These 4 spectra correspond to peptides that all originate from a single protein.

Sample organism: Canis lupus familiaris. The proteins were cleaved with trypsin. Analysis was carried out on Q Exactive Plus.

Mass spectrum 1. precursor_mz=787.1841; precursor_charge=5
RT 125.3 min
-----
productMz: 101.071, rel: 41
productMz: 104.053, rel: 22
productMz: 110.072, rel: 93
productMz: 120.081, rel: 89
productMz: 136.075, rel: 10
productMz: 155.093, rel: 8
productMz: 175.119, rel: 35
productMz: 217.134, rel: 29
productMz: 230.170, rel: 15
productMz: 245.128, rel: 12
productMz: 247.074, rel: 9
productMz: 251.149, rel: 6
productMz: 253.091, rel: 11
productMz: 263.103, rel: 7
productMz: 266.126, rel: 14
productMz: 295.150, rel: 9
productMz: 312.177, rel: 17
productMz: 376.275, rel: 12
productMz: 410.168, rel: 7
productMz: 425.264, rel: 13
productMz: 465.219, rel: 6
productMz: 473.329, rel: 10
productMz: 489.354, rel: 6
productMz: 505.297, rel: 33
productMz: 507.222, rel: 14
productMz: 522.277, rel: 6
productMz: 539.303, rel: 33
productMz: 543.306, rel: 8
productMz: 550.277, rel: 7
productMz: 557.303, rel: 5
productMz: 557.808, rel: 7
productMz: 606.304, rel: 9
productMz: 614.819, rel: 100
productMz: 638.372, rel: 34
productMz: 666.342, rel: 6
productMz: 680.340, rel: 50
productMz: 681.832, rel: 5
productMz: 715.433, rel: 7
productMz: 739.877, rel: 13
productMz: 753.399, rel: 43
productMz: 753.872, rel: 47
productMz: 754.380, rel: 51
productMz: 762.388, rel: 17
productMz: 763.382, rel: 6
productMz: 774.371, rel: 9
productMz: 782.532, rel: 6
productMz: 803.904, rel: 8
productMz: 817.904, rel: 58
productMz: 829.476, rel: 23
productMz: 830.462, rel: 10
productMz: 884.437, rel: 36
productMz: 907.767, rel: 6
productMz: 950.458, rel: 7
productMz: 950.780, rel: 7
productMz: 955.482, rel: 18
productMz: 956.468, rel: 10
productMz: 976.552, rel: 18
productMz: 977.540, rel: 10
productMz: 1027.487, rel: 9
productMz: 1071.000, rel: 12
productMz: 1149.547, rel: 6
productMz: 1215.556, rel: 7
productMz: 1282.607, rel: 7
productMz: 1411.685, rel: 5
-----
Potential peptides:
  [+229.1629]-FQPLNFHDMFQPFFDMIHQAQQAMDVNLHR, firm, 99%
Ions assigned:
- y1, 175.119
- y2, 312.177
- y3, 425.264
- y4, 539.303
- y5, 638.372
- y6, 753.399
- y7, 884.437
- y8, 955.482
- y10++, 606.304
- y13++, 774.371
- y17++, 1027.487
- y19++, 1149.547
- b2, 505.297
- b4, 715.433
- b5, 829.476
- b6, 976.552
- b7++, 557.303
- b8++, 614.819
- b9++, 680.340
- b10++, 753.872
- b11++, 817.904
- b15++, 1071.000
- b20+++, 907.767
- b21+++, 950.458
- y2-NH3, 295.150
- y4-NH3, 522.277
- internal-PF-CO, 217.134
- internal-PF, 245.128
- internal-DM, 247.074
- internal-IH, 251.149
- internal-HD, 253.091
- internal-FD, 263.103
- internal-HQ, 266.126
- internal-FFD, 410.168
- internal-HQAQ, 465.219
- internal-PFFD, 507.222
- Q immonium, 101.071
- M immonium, 104.053
- H immonium, 110.072
- F immonium, 120.081
- tag ion, 230.170
- b7++ isotope, 557.808
- b10++ isotope, 754.380

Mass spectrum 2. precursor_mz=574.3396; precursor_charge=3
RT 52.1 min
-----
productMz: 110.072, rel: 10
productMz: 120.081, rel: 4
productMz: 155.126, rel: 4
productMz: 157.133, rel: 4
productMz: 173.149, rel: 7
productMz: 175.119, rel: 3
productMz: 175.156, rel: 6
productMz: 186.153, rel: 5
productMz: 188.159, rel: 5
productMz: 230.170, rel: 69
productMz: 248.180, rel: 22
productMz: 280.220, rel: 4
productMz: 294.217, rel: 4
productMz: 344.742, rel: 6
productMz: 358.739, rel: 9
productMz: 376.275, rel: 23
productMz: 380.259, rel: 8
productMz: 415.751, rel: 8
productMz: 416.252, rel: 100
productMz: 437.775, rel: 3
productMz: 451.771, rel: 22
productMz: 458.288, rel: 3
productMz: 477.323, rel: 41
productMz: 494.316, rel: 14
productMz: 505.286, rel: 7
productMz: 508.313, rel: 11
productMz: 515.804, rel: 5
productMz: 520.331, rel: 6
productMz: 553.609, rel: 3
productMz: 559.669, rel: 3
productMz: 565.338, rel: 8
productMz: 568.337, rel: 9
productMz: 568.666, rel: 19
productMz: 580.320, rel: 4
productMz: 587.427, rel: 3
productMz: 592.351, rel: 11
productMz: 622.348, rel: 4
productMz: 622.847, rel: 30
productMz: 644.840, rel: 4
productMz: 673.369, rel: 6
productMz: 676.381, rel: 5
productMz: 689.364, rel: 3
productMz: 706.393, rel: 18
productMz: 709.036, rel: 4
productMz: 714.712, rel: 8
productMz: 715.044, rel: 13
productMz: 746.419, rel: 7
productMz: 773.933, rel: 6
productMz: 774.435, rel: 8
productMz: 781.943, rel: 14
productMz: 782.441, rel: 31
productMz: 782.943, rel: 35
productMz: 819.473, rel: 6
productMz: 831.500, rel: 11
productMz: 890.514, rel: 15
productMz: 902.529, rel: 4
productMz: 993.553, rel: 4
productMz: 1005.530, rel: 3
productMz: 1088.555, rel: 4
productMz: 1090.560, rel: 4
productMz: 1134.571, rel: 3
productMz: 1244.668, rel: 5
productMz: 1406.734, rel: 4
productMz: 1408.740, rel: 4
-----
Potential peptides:
  [+229.1629]-K[+229.1629]EDALNDTK[+229.1629], firm, 99%
Ions assigned:
- y1, 376.275
- y2, 477.323
- y3, 592.351
- y4, 706.393
- y5, 819.473
- y6, 890.514
- b1, 587.427
- b1++, 294.217
- b2++, 358.739
- b3, 831.500
- b3++, 416.252
- b4, 902.529
- b4++, 451.771
- b5++, 508.313
- b6++, 565.338
- b7++, 622.847
- b8++, 673.369
- y4-NH3, 689.364
- precursor-H2O+++, 568.337
- precursor-NH3+++, 568.666
- tag ion, 230.170

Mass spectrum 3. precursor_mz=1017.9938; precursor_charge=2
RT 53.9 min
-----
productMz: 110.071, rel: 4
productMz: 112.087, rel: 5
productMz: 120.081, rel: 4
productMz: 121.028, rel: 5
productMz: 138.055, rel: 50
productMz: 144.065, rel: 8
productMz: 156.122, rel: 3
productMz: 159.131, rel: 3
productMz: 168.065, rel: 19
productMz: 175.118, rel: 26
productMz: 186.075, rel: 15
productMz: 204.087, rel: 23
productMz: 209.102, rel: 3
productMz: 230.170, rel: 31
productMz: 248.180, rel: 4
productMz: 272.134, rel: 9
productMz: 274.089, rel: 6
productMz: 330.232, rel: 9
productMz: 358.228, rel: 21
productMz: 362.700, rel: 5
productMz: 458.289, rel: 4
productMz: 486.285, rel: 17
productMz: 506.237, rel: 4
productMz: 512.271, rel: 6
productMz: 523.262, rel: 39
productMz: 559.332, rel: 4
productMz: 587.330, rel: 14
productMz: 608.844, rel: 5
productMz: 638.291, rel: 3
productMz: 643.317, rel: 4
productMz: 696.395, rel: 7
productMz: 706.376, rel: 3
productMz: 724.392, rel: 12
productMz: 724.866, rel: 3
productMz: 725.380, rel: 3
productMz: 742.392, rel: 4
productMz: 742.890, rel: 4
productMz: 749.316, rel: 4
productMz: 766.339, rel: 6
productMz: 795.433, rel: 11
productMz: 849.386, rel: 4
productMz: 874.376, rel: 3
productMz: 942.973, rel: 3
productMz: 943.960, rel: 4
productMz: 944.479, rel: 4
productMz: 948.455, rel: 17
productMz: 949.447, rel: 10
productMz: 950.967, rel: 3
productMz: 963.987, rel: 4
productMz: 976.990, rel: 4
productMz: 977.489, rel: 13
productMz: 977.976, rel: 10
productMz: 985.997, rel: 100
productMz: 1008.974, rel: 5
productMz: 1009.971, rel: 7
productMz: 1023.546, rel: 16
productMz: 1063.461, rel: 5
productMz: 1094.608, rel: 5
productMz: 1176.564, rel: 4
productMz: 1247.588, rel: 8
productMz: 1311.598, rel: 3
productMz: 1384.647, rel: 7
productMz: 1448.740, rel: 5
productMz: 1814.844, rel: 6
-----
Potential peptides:
  [+229.1629]-QQTHALDVM[+15.9949]QDSFNR, firm, 99%
Ions assigned:
- y1, 175.118
- y4, 523.262
- y5, 638.291
- y6, 766.339
- y11, 1311.598
- b1, 358.228
- b2, 486.285
- b3, 587.330
- b4, 724.392
- b5, 795.433
- b7, 1023.546
- b7++, 512.271
- y2-NH3, 272.134
- y4-NH3, 506.237
- y6-NH3, 749.316
- y7-CH4SO, 849.386
- y8-CH4SO, 948.455
- y10-CH4SO, 1176.564
- b4-H2O, 706.376
- b11-CH4SO, 1448.740
- a1, 330.232
- a2, 458.289
- a3, 559.332
- a4, 696.395
- precursor-CH4SO++, 985.997
- precursor-H2O++, 1008.974
- H immonium, 110.071
- R-NH3 immonium, 112.087
- F immonium, 120.081
- tag ion, 230.170

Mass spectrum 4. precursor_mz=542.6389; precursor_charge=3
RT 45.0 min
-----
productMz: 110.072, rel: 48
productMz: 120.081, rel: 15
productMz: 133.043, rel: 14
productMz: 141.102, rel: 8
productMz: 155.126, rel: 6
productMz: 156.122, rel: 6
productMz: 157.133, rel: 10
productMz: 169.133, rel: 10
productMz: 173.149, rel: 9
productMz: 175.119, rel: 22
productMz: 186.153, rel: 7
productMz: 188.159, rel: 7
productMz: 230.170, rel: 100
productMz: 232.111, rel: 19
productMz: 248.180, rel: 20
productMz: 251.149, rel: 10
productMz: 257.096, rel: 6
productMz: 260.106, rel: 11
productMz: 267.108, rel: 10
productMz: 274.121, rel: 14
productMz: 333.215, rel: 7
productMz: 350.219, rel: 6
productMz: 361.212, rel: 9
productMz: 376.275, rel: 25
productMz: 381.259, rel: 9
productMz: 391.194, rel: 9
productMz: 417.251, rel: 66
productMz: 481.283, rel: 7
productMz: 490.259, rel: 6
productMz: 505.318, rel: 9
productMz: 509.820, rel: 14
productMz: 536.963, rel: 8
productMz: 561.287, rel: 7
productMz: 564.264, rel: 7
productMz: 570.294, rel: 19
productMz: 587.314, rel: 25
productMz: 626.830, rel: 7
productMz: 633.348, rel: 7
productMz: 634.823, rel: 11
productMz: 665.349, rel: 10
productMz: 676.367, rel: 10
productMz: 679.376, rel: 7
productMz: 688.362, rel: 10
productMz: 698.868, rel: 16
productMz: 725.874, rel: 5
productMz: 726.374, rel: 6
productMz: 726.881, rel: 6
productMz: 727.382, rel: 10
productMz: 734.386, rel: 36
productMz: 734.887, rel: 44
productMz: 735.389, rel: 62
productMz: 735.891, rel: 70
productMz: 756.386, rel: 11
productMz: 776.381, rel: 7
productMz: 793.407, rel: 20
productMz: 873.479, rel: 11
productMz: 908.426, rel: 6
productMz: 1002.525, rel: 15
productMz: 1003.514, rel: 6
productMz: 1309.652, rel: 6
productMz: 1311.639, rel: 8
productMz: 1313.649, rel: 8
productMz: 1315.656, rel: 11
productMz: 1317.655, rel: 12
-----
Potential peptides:
  [+229.1629]-MK[+229.1629]DQC[+57.0215]EK[+229.1629], firm, 99%
Ions assigned:
- y1, 376.275
- y2, 505.318
- y3, 665.349
- y4, 793.407
- y5, 908.426
- y6++, 633.348
- b1, 361.212
- b3++, 417.251
- b4++, 481.283
- y4-NH3, 776.381
- a1, 333.215
- precursor-NH3+++, 536.963
- C(cam) immonium, 133.043
- tag ion, 230.170

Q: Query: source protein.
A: Clusterin (CLU, P25473).

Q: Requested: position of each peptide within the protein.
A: KEDALNDTK (81-89), QQTHALDVMQDSFNR (168-182), FQPLNFHDMFQPFFDMIHQAQQAMDVNLHR (234-263), MKDQCEK (294-300).

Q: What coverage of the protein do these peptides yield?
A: 14%, that is 61 of 445 residues.